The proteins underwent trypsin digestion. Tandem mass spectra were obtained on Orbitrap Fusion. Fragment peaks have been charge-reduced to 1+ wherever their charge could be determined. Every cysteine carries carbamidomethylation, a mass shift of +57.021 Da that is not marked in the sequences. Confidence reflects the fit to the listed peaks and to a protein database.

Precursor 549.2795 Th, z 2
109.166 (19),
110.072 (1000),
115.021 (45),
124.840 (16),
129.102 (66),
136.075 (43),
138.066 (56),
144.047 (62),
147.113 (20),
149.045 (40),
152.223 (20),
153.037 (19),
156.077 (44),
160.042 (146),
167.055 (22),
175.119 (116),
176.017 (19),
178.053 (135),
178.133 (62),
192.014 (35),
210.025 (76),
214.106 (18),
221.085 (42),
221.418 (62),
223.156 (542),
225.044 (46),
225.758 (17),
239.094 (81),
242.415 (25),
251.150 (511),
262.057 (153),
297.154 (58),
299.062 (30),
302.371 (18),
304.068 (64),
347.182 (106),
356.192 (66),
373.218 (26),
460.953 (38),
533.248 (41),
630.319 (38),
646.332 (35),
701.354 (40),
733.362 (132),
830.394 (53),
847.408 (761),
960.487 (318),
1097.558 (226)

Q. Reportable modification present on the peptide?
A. No, none.

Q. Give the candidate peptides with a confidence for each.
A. HLNSICPTR
Assignment confidence: confident, 99%

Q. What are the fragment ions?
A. [(110.072, "imm. H"), (175.119, "y1"), (223.156, "a2"), (251.150, "b2"), (347.182, "b3-H2O"), (356.192, "y3-NH3"), (373.218, "y3"), (533.248, "y4"), (646.332, "y5"), (733.362, "y6"), (847.408, "y7"), (960.487, "y8")]